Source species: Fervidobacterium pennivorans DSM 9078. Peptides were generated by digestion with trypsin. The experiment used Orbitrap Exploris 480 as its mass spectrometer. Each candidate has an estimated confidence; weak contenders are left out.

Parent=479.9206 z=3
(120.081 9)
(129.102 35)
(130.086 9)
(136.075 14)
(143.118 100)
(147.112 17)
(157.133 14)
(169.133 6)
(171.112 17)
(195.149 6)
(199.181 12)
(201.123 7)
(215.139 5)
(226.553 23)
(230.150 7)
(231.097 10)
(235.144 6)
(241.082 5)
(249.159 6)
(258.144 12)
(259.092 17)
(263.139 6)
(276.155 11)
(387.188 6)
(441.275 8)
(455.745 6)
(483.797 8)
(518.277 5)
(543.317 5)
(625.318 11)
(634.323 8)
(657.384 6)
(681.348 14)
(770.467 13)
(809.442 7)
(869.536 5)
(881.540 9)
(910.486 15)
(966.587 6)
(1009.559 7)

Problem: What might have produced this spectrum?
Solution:
#1 GIEEVTKYIEEK (0.99)

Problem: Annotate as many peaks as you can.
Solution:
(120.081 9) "unassigned"
(129.102 35) "y1-H2O"
(130.086 9) "y1-NH3"
(136.075 14) "imm. Y"
(143.118 100) "a2"
(147.112 17) "y1"
(157.133 14) "unassigned"
(169.133 6) "unassigned"
(171.112 17) "b2"
(195.149 6) "unassigned"
(199.181 12) "unassigned"
(201.123 7) "internal VT"
(215.139 5) "unassigned"
(226.553 23) "unassigned"
(230.150 7) "internal TK"
(231.097 10) "internal EE-CO"
(235.144 6) "unassigned"
(241.082 5) "internal EE-H2O"
(249.159 6) "unassigned"
(258.144 12) "y2-H2O"
(259.092 17) "internal EE"
(263.139 6) "unassigned"
(276.155 11) "y2"
(387.188 6) "y3-H2O"
(441.275 8) "unassigned"
(455.745 6) "y7^2"
(483.797 8) "unassigned"
(518.277 5) "y4"
(543.317 5) "unassigned"
(625.318 11) "y10-H2O^2"
(634.323 8) "y10^2"
(657.384 6) "unassigned"
(681.348 14) "y5"
(770.467 13) "unassigned"
(809.442 7) "y6"
(869.536 5) "unassigned"
(881.540 9) "unassigned"
(910.486 15) "y7"
(966.587 6) "unassigned"
(1009.559 7) "y8"